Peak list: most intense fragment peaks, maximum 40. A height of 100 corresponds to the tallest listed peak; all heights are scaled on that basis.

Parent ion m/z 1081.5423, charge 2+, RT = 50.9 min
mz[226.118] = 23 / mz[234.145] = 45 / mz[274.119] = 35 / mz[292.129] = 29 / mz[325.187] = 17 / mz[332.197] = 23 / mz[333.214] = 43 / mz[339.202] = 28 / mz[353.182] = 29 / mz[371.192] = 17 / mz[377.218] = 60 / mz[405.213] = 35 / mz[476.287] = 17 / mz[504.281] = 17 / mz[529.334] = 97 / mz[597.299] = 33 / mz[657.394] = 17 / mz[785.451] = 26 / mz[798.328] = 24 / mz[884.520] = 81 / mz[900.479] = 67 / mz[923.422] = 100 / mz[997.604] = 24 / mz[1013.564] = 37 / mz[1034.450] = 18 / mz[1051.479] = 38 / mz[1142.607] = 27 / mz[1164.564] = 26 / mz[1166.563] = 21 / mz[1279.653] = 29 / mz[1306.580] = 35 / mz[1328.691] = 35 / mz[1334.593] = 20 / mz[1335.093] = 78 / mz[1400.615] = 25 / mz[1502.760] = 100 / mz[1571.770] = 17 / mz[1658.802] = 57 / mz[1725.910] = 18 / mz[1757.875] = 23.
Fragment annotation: int. QP 226.118, y2 234.145, b3-18 274.119, b3 292.129, int. QPV 325.187, y3 333.214, a4 377.218, b4 405.213, a5 476.287, b5 504.281, y5 529.334, y6 657.394, y7 785.451, y8 900.479, y9 1013.564, y10 1142.607, y11 1328.691, y13 1571.770, y14 1658.802, y15 1757.875
Match: FSGIVSNEWELN(deam)QQPVVSK (98%)
Mods: deamidation on N12; Calculated mass: 2161.0691 Da; Precursor error: +0.4 ppm; Explained intensity: 48%; Bond coverage: 13 of 18; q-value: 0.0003; Protein match: Slr0552 protein (slr0552, Q55514); Position in protein: 42-60; Neutral mass: 2161.070 Da; Order not shown by the fragments: F1-G3, N7-E8, P15-V16, S18-K19

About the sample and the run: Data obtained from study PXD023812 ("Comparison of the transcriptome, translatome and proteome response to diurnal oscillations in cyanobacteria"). Species: Synechocystis sp. PCC 6803 substr. GT-I. The sample: strain: PCC 6803 substrain GT-I; material: cells; medium: BG-11; setting: turbidostat photobioreactor, artificial day-night light regime, 7% CO2. Peptides were generated by digestion with trypsin. The instrument in this experiment was Q Exactive HF; ions were fragmented by HCD.